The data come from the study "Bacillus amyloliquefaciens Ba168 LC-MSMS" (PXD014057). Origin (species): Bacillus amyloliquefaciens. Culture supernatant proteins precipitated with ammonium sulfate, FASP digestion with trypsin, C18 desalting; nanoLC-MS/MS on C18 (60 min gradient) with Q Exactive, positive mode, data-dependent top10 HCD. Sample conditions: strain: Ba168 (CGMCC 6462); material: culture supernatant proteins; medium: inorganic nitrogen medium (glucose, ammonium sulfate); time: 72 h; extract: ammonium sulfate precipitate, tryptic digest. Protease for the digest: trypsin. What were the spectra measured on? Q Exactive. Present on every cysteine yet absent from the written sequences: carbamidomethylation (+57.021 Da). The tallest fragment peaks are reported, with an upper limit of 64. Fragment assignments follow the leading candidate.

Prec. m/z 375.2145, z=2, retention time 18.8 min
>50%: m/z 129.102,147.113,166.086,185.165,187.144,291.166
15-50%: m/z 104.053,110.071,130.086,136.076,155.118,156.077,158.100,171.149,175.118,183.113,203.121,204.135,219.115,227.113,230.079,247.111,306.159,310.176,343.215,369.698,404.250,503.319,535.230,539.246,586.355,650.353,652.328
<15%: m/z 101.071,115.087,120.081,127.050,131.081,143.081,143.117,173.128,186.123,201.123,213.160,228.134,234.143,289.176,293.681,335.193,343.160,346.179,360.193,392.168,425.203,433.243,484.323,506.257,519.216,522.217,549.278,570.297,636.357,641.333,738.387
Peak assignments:
  147.113 y1
  204.135 y2
  291.166 y3
  404.250 y4
  503.319 y5
  650.353 y6
  247.111 b2
  346.179 b3
  129.102 y1-H2O
  130.086 y1-NH3
  186.123 y2-H2O
  586.355 y6-CH4SO
  183.113 b2-CH4SO
  219.115 a2
  343.215 parent-CH4SO²⁺
  360.193 int(M[Oxidation]VI)
  104.053 imm M
Suggested sequence: VM[Oxidation]VISGK - 99%
Chemical formula: C32H60N8O10S
Precursor error: -1.2 ppm
Bond coverage: 6 of 6
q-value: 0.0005
Neutral mass: 748.414 Da
Order not fixed by the main ion series: none